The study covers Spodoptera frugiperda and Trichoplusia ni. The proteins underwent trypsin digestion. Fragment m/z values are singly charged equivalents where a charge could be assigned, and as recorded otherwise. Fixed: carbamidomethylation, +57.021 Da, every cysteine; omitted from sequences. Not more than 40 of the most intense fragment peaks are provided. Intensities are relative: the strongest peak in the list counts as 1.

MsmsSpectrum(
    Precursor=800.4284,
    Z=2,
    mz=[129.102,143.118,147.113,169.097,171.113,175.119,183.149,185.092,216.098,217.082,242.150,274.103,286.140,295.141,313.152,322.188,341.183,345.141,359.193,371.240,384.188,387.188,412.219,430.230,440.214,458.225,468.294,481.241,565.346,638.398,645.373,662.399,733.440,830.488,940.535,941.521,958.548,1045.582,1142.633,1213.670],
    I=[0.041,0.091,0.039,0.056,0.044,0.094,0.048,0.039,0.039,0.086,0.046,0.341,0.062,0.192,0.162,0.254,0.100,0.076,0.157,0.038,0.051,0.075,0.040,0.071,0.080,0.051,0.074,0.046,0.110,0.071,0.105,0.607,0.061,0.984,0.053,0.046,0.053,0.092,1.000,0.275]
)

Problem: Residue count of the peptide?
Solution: A total of 16 residues.

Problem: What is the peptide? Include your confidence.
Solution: TDGIAPSQPAPPPPVR
Est. probability: 0.99

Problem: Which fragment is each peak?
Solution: 143.118 int GI-28, 169.097 int AP, 171.113 int GI, 175.119 y1, 185.092 int PS, 216.098 int SQ, 217.082 b2, 242.150 int GIA, 274.103 b3, 286.140 int DGI, 295.141 int PSQ-18, 313.152 int PSQ, 359.193 a4, 371.240 y3, 384.188 int APSQ, 387.188 b4, 430.230 a5, 440.214 b5-18, 458.225 b5, 468.294 y4, 481.241 int PSQPA, 565.346 y5, 645.373 y6-17, 662.399 y6, 733.440 y7, 830.488 y8, 941.521 y9-17, 958.548 y9, 1045.582 y10, 1142.633 y11, 1213.670 y12

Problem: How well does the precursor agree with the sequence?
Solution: Calculated m/z: 800.4281; error: +0.4 ppm.